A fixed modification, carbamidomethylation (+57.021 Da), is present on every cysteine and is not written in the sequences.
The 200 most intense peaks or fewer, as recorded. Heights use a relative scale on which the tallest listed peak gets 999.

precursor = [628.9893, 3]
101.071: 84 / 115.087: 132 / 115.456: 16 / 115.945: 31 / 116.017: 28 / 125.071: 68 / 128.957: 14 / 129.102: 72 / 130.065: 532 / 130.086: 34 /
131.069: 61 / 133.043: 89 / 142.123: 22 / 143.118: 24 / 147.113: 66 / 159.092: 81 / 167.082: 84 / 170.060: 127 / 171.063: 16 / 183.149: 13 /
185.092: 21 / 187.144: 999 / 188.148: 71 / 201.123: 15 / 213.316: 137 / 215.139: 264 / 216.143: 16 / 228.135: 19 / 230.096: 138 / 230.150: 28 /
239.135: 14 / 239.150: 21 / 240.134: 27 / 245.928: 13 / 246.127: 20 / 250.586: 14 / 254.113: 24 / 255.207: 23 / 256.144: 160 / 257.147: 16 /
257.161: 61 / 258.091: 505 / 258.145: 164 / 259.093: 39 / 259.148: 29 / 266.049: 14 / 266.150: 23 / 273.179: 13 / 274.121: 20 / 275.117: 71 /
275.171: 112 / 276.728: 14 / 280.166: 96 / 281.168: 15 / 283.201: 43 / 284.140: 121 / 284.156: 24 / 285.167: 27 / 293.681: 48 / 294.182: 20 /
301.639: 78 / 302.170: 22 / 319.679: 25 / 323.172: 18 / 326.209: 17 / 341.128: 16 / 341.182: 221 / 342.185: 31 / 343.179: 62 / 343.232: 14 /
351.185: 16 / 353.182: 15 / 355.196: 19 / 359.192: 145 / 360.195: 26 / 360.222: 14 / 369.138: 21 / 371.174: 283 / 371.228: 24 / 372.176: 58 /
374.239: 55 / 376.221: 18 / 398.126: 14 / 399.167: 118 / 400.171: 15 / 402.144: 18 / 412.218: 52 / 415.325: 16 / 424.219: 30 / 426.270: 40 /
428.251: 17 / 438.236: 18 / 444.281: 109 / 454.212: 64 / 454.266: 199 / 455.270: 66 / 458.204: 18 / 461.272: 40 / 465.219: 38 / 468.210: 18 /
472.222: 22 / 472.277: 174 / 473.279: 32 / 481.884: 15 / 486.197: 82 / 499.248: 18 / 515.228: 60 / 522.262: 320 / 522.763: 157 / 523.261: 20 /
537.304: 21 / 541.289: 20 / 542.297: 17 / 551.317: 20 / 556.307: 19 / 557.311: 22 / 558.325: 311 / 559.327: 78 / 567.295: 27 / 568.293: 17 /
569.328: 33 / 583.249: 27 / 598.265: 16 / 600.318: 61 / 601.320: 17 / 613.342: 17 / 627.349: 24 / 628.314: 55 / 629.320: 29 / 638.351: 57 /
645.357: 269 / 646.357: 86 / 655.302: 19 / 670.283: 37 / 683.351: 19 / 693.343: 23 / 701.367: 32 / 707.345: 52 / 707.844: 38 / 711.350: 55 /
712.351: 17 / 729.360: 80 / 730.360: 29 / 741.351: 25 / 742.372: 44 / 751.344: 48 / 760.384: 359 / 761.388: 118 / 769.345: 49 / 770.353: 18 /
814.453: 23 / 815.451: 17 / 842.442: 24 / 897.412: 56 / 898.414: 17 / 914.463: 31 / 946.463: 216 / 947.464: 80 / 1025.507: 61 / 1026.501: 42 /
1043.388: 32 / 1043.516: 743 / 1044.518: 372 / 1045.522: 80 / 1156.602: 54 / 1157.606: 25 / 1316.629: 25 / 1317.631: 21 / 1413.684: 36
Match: TISGLPCLPWDSPSVQK
Assignment confidence: 99%
PTMs: only the fixed ones
Elemental formula: C84H133N21O26S
Calculated monoisotopic mass: 1883.9451 Da
Precursor error: +0.5 ppm
Cleavages seen: 15 of 16
Precursor neutral mass: 1883.946 Da
Order not shown by the fragments: T1-I2
Fragment ions: immonium Q 101.071 | y1-H2O 129.102 | y1-NH3 130.086 | immonium C(cam) 133.043 | y1 147.113 | immonium W 159.092 | int. SP-H2O 167.082 | int. SP 185.092 | a2 187.144 | a2+i 188.148 | int. IS 201.123 | b2 215.139 | b2+i 216.143 | int. VQ 228.135 | int. PC-CO 230.096 | int. CL-CO 246.127 | int. PW-CO 256.144 | int. PW-CO+i 257.147 | y2-H2O 257.161 | int. PC 258.091 | y2-NH3 258.145 | int. PC+i 259.093 | y2-NH3+i 259.148 | int. CL 274.121 | y2 275.171 | int. PW 284.140 | b3 302.170 | b4-H2O 341.182 | b4-H2O+i 342.185 | int. SGLP 355.196 | b4 359.192 | b4+i 360.195 | int. LPC 371.174 | int. ISGL 371.228 | int. LPC+i 372.176 | y3 374.239 | int. PWD 399.167 | int. PWD+i 400.171 | int. PSVQ 412.218 | a5 444.281 | b5-H2O 454.266 | b5-H2O+i 455.270 | y4 461.272 | y8-NH3²⁺ 465.219 | b5 472.277 | b5+i 473.279 | int. PWDS 486.197 | y9²⁺ 522.262 | y9²⁺+i 522.763 | y9²⁺+2i 523.261 | b6-H2O 551.317 | y5 558.325 | y5+i 559.327 | b6 569.328 | int. PWDSP 583.249 | y6-H2O 627.349 | y6 645.357 | y6+i 646.357 | int. PWDSPS 670.283 | a7 701.367 | y12²⁺ 707.345 | y12²⁺+i 707.844 | b7-H2O 711.350 | b7-H2O+i 712.351 | b7 729.360 | b7+i 730.360 | y7-H2O 742.372 | y7 760.384 | y7+i 761.388 | a8 814.453 | a8+i 815.451 | b8 842.442 | y8 946.463 | y8+i 947.464 | y9-H2O 1025.507 | y9 1043.516 | y9+i 1044.518 | y9+2i 1045.522 | y10 1156.602 | y10+i 1157.606 | y11 1316.629 | y11+i 1317.631 | y12 1413.684

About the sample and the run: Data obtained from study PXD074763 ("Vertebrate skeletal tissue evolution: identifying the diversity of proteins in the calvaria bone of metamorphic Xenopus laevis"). The specimen is from Xenopus laevis. Sample details: material: calvaria bone (frontoparietal); time: stage NF60 (metamorphic tadpole). Proteins were cut into peptides with trypsin. The measurements used Q Exactive HF-X as the mass spectrometer and HCD for fragmentation.